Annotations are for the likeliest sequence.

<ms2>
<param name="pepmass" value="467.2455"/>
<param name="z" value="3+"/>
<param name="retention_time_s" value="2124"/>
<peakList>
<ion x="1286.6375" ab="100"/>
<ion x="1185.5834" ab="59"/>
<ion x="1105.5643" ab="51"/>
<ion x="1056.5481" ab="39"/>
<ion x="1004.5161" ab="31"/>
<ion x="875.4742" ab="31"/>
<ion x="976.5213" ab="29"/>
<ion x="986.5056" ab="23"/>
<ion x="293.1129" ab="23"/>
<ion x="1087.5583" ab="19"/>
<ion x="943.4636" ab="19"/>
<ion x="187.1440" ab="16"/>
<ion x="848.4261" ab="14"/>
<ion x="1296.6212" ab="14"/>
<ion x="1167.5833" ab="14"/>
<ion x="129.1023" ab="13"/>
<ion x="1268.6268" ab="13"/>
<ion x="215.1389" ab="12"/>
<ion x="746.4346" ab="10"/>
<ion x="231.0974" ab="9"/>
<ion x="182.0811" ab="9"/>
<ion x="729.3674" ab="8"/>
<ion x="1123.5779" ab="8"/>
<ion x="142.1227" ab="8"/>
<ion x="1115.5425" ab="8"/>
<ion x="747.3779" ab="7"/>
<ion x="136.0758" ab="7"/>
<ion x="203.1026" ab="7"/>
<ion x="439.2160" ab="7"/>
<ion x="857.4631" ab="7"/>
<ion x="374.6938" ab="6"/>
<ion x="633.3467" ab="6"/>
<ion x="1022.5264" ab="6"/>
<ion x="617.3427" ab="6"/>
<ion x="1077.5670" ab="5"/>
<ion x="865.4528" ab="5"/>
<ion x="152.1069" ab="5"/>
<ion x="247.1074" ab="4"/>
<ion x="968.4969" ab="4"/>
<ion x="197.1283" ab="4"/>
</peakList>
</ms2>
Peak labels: 136.0758 Y immonium | 182.0811 y1 | 187.1440 a2 | 197.1283 b2-H2O | 203.1026 TE-CO internal | 215.1389 b2 | 231.0974 TE internal | 293.1129 y2-H2O | 439.2160 y3 | 943.4636 y7 | 1056.5481 y8 | 1167.5833 y9-H2O | 1185.5834 y9 | 1268.6268 y10-H2O | 1286.6375 y10
Peptide matches: {"LTEINRSFKEY": "very high"}
Modifications: none
Formula: C63H98N16O20
Bond coverage: 6 of 10
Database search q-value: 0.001
Source protein: Rho family-interacting cell polarization regulator 2 (RIPOR2, Q9Y4F9)
Location: 176-186
Species: Homo sapiens
Order not fixed by the main ion series: N5-F8, K9-E10

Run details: Derived from Homo sapiens. Conditions of this sample: strain: C8166; material: T cell line cells; treatment: uninfected; extract: HLA class I-bound peptides (W6/32 immunoprecipitation). No protease was added before measurement. Mass spectrometer: Orbitrap Fusion Lumos.